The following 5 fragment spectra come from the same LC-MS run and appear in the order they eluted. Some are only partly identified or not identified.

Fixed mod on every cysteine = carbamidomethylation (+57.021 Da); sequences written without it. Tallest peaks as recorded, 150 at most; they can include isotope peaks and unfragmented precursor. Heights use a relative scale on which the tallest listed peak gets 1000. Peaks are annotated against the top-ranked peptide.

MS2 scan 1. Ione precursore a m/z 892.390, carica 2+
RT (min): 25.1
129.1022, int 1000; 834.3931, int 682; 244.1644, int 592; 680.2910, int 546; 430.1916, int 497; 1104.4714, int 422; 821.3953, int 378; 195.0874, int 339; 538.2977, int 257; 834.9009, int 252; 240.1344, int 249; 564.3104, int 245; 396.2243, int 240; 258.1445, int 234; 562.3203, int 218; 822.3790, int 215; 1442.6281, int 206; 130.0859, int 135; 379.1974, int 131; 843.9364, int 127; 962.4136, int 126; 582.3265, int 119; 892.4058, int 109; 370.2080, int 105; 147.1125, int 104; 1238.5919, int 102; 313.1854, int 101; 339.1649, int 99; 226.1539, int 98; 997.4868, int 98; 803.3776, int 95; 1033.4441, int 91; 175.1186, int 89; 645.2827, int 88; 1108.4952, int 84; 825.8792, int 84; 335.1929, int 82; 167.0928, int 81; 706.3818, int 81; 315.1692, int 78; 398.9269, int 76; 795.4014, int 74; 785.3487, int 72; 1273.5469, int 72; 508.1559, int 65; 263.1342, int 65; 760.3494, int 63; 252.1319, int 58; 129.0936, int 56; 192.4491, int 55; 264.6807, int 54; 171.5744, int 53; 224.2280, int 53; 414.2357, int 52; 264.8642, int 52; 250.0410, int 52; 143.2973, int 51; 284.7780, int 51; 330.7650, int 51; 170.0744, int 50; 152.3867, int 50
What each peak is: 129.1022 -> y1-H2O | 130.0859 -> y1-NH3 | 147.1125 -> y1 | 226.1539 -> y2-H2O | 240.1344 -> b2-H2O | 244.1644 -> y2 | 258.1445 -> b2 | 313.1854 -> y3-H3PO4 | 315.1692 -> b3 | 414.2357 -> y4-H3PO4 | 430.1916 -> b4 | 582.3265 -> y6-H3PO4 | 645.2827 -> b7 | 680.2910 -> y6 | 822.3790 -> y8 | 962.4136 -> b10 | 1033.4441 -> b11 | 1104.4714 -> b12 | 1442.6281 -> b16-H3PO4
Proposed peptide: KEGDGSATTDAAPATS[Phospho]PK
Estimated probability: 95%
Modified residues: phosphorylation on S16 | Share of listed intensity explained: 49% | Source protein: Neuromodulin (Gap43, P06837) | Location: 81-98 | Order taken from the database: K1-E2, G5-A7, T8-D10, P13-S16

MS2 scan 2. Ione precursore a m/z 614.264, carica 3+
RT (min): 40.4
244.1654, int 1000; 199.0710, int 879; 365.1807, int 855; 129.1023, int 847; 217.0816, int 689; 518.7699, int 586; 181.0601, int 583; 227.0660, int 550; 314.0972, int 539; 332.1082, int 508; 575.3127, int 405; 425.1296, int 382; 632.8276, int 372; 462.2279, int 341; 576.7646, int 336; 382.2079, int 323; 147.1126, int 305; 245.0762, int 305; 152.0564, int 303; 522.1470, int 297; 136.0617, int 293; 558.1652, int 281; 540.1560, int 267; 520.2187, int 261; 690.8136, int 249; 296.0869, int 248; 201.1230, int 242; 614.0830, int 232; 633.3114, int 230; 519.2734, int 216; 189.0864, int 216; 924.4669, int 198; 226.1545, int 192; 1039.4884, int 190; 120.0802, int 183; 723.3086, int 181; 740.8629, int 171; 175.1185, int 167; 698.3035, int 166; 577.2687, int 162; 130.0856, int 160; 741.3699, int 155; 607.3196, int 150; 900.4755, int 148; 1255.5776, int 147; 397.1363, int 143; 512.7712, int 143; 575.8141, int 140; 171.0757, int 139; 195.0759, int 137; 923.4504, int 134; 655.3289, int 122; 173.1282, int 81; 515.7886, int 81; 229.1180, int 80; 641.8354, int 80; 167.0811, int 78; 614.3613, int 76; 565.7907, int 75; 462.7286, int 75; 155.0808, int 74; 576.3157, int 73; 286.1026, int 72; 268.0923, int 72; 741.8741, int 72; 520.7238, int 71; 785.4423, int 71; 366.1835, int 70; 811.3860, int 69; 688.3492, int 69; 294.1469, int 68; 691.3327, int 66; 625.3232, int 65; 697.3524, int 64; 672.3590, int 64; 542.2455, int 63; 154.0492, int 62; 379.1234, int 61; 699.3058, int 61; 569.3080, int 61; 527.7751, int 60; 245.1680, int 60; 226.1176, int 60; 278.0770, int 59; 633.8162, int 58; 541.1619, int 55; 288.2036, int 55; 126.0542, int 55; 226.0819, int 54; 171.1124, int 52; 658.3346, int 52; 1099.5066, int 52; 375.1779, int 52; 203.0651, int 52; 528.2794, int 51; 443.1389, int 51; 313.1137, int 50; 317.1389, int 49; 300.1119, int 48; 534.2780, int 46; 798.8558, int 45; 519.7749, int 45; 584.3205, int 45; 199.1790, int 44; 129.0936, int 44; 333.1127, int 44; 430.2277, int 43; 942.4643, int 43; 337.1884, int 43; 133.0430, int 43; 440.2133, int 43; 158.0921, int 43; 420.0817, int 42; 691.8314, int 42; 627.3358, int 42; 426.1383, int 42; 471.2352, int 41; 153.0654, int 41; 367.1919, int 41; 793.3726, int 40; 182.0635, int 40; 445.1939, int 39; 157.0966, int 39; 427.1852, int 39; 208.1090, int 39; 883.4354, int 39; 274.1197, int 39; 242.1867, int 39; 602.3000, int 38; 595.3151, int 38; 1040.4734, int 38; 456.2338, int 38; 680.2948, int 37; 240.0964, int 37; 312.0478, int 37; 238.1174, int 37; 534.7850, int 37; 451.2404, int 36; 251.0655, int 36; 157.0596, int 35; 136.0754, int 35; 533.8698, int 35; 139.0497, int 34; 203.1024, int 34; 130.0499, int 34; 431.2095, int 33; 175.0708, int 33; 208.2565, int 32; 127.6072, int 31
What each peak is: 129.1023 -> y1-H2O | 130.0856 -> y1-NH3 | 133.0430 -> immonium C(cam) | 147.1126 -> y1 | 157.0966 -> y3-H3PO4²⁺ | 217.0816 -> a2 | 226.1545 -> y2-H2O | 227.0660 -> b2-H2O | 244.1654 -> y2 | 245.0762 -> b2 | 245.1680 -> y2 iso1 | 314.0972 -> b3-H2O | 332.1082 -> b3 | 333.1127 -> b3 iso1 | 443.1389 -> b4-H2O | 445.1939 -> internal SEDL | 471.2352 -> y8-H3PO4²⁺ | 520.2187 -> y8²⁺ | 520.7238 -> y8²⁺ iso1 | 527.7751 -> y9-H3PO4²⁺ | 528.2794 -> y9-H3PO4²⁺ iso1 | 542.2455 -> internal CRPQ | 558.1652 -> b5-H2O | 576.7646 -> y9²⁺ | 577.2687 -> y9²⁺ iso1 | 584.3205 -> y10-H3PO4²⁺ | 625.3232 -> y6-H3PO4 | 633.3114 -> y10²⁺ | 633.8162 -> y10²⁺ iso1 | 641.8354 -> y11-H3PO4²⁺ | 690.8136 -> y11²⁺ | 723.3086 -> y6 | 798.8558 -> y13²⁺
Proposed peptide: EDSEDLLCRPQSS[Phospho]PK
Estimated probability: 80%
Lower-ranked matches: EDSEDLLCRPQS[Phospho]SPK 20%
Localization is not certain.
Source protein: Ligand dependent nuclear receptor corepressor (Lcor, A0A571BF12) | Location: 829-843

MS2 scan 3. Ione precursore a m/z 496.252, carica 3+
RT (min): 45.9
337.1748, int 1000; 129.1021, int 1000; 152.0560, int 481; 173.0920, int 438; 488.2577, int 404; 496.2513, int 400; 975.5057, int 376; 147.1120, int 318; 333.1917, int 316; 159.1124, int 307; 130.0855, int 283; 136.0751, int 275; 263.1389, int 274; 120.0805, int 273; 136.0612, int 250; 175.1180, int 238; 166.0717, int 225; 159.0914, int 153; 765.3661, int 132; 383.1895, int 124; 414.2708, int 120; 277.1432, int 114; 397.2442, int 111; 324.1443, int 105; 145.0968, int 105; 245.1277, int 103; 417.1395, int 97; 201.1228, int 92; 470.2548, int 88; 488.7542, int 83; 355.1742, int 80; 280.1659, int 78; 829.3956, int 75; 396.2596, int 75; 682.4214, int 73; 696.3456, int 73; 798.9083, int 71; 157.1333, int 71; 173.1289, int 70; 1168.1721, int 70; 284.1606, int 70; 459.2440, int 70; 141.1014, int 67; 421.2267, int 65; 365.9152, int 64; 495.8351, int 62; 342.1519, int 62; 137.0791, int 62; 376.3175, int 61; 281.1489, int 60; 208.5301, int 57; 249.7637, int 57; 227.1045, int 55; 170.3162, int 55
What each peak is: 129.1021 -> y1-H2O | 130.0855 -> y1-NH3 | 147.1120 -> y1 | 159.0914 -> immonium W | 284.1606 -> b3-NH3 | 333.1917 -> y2 | 383.1895 -> y6-H3PO4²⁺ | 396.2596 -> b4-H2O | 397.2442 -> b4-NH3 | 414.2708 -> b4 | 470.2548 -> y3 | 488.2577 -> y8-H3PO4²⁺ | 496.2513 -> precursor³⁺ | 696.3456 -> y5 | 765.3661 -> y6-H3PO4 | 975.5057 -> y8-H3PO4
Proposed peptide: KTALPLS[Phospho]PEHWK
Estimated probability: 99%
Modified residues: phosphorylation on S7 | Share of listed intensity explained: 41% | Source protein: Chromosome alignment-maintaining phosphoprotein 1 (Champ1, Q8K327) | Location: 388-399 | Order taken from the database: K1-L4, P5-S7, P8-E9

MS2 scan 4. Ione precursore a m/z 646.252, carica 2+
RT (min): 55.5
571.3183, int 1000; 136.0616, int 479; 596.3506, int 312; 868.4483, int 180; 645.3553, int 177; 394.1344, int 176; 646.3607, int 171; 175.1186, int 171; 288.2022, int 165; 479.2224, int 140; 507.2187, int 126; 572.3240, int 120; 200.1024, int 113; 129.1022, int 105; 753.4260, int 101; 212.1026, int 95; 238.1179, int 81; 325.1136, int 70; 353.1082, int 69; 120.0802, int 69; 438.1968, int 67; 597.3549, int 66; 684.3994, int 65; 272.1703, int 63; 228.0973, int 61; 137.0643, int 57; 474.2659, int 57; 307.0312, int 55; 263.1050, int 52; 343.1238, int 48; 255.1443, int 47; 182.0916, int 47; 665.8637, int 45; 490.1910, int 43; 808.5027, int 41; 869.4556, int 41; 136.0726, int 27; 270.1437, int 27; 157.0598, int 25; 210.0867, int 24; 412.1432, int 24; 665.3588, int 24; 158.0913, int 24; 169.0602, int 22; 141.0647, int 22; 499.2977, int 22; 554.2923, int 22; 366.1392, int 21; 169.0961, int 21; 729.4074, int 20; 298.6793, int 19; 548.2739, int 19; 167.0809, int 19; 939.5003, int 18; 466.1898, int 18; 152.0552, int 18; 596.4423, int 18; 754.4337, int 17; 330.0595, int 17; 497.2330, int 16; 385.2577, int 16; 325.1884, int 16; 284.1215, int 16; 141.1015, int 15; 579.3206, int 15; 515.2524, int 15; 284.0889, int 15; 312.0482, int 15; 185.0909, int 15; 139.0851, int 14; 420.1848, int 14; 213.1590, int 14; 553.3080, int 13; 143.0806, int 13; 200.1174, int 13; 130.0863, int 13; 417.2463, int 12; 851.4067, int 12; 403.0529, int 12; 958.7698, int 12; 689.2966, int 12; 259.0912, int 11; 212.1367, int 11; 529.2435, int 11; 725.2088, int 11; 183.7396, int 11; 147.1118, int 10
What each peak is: 157.0598 -> b2-H3PO4 | 158.0913 -> y1-NH3 | 175.1186 -> y1 | 228.0973 -> b3-H3PO4 | 284.1215 -> internal PGE | 288.2022 -> y2 | 343.1238 -> b4-H3PO4 | 417.2463 -> y3 | 474.2659 -> y4 | 553.3080 -> y5-H2O | 554.2923 -> y5-NH3 | 571.3183 -> y5 | 572.3240 -> y5 iso1 | 684.3994 -> y6 | 753.4260 -> y7-H3PO4 | 754.4337 -> y7-H3PO4 iso1 | 851.4067 -> y7 | 868.4483 -> y8-H3PO4 | 869.4556 -> y8-H3PO4 iso1
Proposed peptide: SS[Phospho]ADS[Phospho]LPGELR
Estimated probability: 55%
Lower-ranked matches: S[Phospho]SADS[Phospho]LPGELR 45%
Localization is not certain.
Source protein: Nuclear receptor coactivator 5 (Ncoa5, B7ZC24) | Location: 377-387

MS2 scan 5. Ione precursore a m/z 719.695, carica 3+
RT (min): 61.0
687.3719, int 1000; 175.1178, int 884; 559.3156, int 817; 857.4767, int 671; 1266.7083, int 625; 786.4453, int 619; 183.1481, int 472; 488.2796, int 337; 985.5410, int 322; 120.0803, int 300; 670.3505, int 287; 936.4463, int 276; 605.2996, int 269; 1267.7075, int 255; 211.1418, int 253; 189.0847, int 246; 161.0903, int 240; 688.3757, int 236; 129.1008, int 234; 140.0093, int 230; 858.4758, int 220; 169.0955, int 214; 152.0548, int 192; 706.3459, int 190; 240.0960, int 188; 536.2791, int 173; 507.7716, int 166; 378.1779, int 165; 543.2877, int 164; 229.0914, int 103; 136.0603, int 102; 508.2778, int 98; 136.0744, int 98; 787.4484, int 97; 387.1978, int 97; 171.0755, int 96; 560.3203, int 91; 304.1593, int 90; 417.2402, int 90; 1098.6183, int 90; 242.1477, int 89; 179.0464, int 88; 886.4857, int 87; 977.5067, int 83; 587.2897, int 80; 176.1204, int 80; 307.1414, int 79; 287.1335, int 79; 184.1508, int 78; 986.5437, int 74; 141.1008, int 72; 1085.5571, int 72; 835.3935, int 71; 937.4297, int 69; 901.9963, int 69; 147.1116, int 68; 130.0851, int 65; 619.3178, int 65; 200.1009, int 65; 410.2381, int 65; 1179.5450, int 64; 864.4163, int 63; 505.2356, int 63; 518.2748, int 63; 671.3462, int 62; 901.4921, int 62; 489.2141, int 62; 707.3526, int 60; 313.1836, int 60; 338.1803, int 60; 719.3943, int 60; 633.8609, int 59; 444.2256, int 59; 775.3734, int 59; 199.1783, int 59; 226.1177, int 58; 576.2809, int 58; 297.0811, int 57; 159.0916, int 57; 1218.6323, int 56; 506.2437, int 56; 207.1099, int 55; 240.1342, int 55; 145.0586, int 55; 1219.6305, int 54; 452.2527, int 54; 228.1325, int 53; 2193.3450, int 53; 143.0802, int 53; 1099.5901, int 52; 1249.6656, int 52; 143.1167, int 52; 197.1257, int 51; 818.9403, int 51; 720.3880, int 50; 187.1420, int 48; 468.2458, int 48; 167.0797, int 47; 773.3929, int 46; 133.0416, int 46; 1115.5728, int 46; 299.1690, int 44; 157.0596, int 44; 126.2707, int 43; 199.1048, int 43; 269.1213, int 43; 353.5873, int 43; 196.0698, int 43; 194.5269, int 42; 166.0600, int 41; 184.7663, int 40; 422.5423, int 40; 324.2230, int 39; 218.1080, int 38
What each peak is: 141.1008 -> internal PA-CO | 143.0802 -> internal AA | 161.0903 -> a2 | 169.0955 -> internal PA | 171.0755 -> b2-H2O | 175.1178 -> y1 | 176.1204 -> y1 iso1 | 189.0847 -> b2 | 199.1048 -> internal PT | 200.1009 -> internal QA | 228.1325 -> internal VQ | 242.1477 -> internal LQ | 287.1335 -> y2-NH3 | 299.1690 -> internal QAV | 304.1593 -> y2 | 313.1836 -> internal ALQ | 338.1803 -> internal SLH | 410.2381 -> internal PALQ | 417.2402 -> y3 | 488.2796 -> y4 | 536.2791 -> internal PTSLH | 559.3156 -> y5 | 560.3203 -> y5 iso1 | 633.8609 -> y12²⁺ | 670.3505 -> y6-NH3 | 687.3719 -> y6 | 688.3757 -> y6 iso1 | 786.4453 -> y7 | 787.4484 -> y7 iso1 | 835.3935 -> b16²⁺ | 857.4767 -> y8 | 858.4758 -> y8 iso1 | 901.4921 -> y17²⁺ | 901.9963 -> y17²⁺ iso1 | 985.5410 -> y9 | 986.5437 -> y9 iso1 | 1098.6183 -> y10 | 1266.7083 -> y12 | 1267.7075 -> y12 iso1
Proposed peptide: TSS[Phospho]PTSLHPALQAVQAAIER
Estimated probability: 90%
Modified residues: phosphorylation on S3 | Share of listed intensity explained: 56% | Source protein: Ciliary rootlet coiled-coil protein 2 (Crocc2, F6XLV1) | Location: 416-435 | Order taken from the database: T1-S2, P4-H8, P9-A10

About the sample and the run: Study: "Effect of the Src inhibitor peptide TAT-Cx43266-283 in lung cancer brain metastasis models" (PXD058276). Sample organism: Mus musculus. Protein cleavage by trypsin. The measurements were made on Q Exactive.